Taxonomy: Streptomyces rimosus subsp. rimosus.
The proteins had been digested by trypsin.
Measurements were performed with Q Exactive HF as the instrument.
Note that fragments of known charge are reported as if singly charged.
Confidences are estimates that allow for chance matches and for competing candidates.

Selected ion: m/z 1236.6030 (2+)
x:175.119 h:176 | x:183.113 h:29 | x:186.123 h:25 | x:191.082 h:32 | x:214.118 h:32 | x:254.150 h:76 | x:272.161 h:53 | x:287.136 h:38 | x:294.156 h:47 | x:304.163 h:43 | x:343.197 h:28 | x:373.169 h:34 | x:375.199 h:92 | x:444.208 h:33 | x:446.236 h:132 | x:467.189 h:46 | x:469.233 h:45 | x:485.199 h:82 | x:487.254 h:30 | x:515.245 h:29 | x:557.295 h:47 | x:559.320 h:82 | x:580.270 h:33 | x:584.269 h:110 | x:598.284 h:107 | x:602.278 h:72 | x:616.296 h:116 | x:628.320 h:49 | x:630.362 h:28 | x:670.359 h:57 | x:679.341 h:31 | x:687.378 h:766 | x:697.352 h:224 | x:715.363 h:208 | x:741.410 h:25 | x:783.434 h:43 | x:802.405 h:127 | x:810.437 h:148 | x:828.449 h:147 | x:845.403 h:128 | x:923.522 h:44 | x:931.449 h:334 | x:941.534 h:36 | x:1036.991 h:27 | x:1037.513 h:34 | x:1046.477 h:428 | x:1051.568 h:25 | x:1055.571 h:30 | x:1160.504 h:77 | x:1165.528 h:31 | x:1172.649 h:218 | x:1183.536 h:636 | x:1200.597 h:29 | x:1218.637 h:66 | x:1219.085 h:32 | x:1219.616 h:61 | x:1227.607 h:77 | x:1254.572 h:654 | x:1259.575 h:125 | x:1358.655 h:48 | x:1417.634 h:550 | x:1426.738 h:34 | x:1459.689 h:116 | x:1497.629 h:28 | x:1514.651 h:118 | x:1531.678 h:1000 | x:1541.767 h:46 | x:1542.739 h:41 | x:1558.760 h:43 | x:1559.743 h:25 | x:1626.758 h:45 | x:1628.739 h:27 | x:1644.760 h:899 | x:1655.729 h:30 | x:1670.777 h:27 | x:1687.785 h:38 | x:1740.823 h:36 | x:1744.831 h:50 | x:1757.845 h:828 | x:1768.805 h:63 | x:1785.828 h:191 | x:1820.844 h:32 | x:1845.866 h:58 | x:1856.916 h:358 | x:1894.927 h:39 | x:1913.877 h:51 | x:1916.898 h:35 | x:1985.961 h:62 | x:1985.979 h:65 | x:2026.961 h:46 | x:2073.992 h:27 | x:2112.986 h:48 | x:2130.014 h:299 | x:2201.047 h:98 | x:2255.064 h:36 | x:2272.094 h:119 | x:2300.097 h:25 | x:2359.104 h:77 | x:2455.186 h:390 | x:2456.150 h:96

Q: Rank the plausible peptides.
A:
  LSAAGSEVLLNYAHDEDGALAAER 0.99

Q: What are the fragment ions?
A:
y1	175.119
y2	304.163
y3	375.199
y4	446.236
y5	559.320
y6	630.362
y7	687.378
y8	802.405
y9	931.449
y10	1046.477
y11	1183.536
y12	1254.572
y13	1417.634
y14	1531.678
y15	1644.760
y16	1757.845
y17	1856.916
y18	1985.961
y19++	1036.991
y20	2130.014
y21	2201.047
y22	2272.094
y23	2359.104
b3	272.161
b4	343.197
b6	487.254
b7	616.296
b8	715.363
b9	828.449
b10	941.534
b11	1055.571
b12	1218.637
b14	1426.738
b15	1541.767
b17	1785.828
b19	1913.877
b20	2026.961
y2-NH3	287.136
y7-NH3	670.359
y11-H2O	1165.528
y14-NH3	1514.651
y15-H2O	1626.758
y16-NH3	1740.823
y20-NH3	2112.986
y22-NH3	2255.064
b2-H2O	183.113
b3-H2O	254.150
b7-H2O	598.284
b8-H2O	697.352
b9-H2O	810.437
b10-H2O	923.522
b17-NH3	1768.805
parent-H2O++	1227.607
int(GSEV)	373.169

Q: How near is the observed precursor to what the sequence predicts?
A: That is an error of -0.6 ppm, since the calculated m/z is 1236.6037.

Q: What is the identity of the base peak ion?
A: The annotation at m/z 1531.678 is y14, which stands for the last 14 residues (NYAHDEDGALAAER), charge 1+.

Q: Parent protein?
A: Enoyl-[acyl-carrier-protein] reductase (NADPH) FabL (fabL1, A0ABY3YTR7), residues 32 to 55.

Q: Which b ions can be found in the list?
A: b3, b4, b6, b7, b8, b9, b10, b11, b12, b14, b15, b17, b19 and b20.